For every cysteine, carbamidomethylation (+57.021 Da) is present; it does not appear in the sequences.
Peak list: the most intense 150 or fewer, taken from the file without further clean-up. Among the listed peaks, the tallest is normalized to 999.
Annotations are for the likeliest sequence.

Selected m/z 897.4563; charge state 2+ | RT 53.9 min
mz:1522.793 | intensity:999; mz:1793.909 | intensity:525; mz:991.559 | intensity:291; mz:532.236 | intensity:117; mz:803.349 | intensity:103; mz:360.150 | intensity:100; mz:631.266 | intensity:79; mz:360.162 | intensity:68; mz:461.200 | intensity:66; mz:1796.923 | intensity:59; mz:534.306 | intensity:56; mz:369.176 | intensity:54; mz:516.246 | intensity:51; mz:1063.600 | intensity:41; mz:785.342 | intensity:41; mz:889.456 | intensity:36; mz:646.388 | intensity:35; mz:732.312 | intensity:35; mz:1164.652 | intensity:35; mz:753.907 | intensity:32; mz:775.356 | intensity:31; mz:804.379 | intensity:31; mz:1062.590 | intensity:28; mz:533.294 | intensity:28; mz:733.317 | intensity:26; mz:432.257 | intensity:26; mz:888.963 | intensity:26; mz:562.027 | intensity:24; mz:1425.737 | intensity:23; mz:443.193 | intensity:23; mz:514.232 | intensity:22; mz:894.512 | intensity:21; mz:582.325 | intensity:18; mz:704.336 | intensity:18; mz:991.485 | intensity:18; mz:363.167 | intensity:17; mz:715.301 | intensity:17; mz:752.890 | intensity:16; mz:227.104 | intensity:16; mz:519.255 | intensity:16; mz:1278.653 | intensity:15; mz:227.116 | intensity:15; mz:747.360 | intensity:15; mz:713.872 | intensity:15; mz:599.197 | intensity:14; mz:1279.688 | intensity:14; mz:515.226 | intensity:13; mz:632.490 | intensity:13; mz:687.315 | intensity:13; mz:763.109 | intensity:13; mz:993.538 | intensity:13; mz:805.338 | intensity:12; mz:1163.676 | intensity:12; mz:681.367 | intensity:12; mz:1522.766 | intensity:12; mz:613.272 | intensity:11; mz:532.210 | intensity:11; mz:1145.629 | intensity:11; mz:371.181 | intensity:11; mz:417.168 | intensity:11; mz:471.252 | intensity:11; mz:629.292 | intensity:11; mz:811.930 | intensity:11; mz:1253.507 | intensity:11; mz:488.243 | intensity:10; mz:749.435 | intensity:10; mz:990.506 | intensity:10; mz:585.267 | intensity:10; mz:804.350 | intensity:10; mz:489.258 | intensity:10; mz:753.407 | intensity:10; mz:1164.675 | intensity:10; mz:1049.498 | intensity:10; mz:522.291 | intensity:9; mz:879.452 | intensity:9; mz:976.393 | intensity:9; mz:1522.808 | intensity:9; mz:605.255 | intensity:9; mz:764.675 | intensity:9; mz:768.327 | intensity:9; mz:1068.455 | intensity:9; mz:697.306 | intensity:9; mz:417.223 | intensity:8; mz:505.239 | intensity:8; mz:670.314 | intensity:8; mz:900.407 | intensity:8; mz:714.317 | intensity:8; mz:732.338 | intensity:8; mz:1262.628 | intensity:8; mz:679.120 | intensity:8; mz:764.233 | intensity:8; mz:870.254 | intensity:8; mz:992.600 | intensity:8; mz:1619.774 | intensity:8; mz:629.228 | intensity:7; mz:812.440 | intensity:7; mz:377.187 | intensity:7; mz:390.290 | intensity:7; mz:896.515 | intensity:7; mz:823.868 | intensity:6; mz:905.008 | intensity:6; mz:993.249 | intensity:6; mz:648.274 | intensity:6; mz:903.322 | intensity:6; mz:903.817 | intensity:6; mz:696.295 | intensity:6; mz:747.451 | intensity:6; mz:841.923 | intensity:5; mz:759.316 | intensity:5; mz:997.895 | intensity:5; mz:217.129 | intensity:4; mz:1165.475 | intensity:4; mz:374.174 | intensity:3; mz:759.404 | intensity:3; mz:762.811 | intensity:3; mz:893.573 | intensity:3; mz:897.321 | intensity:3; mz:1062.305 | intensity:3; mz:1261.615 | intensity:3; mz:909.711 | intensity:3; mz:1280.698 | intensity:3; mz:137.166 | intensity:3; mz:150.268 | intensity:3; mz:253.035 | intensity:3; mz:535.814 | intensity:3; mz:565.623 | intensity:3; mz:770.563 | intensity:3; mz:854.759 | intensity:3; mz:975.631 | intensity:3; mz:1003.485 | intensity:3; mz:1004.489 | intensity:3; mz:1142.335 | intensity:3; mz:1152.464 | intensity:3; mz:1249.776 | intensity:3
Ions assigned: 432.26 y4; 646.39 y6 +IT; 894.51 y8 +FT; 991.56 y9 +P; 1062.59 y10 +A; 582.33 y11^2+ +T; 1278.65 y12 +D; 1425.74 y13 +F; 1522.79 y14 +P; 369.18 b4; 516.25 b5 +F; 631.27 b6 +D; 732.31 b7 +T; 803.35 b8 +A; 900.41 b9 +P; 1261.62 b12 +FTI; 1619.77 b16; 1145.63 y11-H2O; 752.89 y14-H2O^2+; 613.27 b6-H2O; 714.32 b7-H2O; 715.30 b7-NH3; 785.34 b8-H2O; 775.36 a8; 1793.91 parent; 461.20 internal-PFDT; 532.24 internal-PFDTA; 629.29 internal-PFDTAP; 733.32 b7 isotope; 804.35 b8 isotope
Shortlist:
1. N[+0.9840]GVPFDTAPFTITSGIR (probable, 95%)
PTMs: deamidation on N1; Chemical formula: C81H124N20O26; Calculated mass: 1792.8996 Da; Error: -0.8 ppm; Share of listed intensity explained: 67%; Cleavages seen: 11 of 16; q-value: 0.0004; Protein match: Serine hydroxymethyltransferase (glyA, Q9A8J6); Taxon: Caulobacter vibrioides; Neutral mass: 1792.898 Da; Order taken from the database: N1-V3, F10-T11, S14-I16

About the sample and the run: Organism(s): Caulobacter vibrioides NA1000. Experimental condition: strain: NA1000; medium: PYE. For digestion, trypsin was used. Which instrument? timsTOF Pro.